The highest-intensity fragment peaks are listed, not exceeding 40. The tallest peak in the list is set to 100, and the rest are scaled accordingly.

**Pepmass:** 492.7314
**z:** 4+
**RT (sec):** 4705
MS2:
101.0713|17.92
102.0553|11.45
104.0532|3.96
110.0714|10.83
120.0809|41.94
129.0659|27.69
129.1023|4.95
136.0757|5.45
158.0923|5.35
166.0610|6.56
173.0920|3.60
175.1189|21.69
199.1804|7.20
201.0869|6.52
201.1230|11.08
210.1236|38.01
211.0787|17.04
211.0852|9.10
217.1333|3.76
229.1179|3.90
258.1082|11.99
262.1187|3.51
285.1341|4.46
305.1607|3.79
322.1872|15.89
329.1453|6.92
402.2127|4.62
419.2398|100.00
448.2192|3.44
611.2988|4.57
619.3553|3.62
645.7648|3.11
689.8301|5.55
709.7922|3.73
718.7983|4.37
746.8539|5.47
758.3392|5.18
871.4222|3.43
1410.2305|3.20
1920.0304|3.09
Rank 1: GAEAFNSAAHFMDSLPFR, 0.99
Molecular formula: C88H126N24O26S | Calculated mass: 1966.8996 Da | Mass error: -1.6 ppm | Species: Bacillus subtilis | Order not fixed by the main ion series: G1-A2, S7-D13
Identified fragments:
y3 419.24
imm F 120.08
y3²⁺ 210.12
b2 129.07
y1 175.12
a2 101.07
y2 322.19
b3 258.11
imm E 102.06
internal SL 201.12
imm H 110.07
b4 329.15
internal AE 201.09
y12²⁺ 689.83
y13²⁺ 746.85
y1-NH3 158.09
y3-NH3 402.21
internal HF 285.13
b14²⁺ 718.80
imm M 104.05
y2-NH3 305.16
b14-H2O²⁺ 709.79
y5 619.36
internal AE-CO 173.09
internal FN 262.12

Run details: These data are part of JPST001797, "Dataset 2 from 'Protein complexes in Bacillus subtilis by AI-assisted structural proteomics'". The sample was sourced from Bacillus subtilis subsp. subtilis str. 168. Conditions of this sample: strain: 168; material: cell debris (insoluble fraction); treatment: in-cell crosslinking with DSSO; fraction: SCX 5. The proteins underwent trypsin digestion. The data come from Q Exactive HF.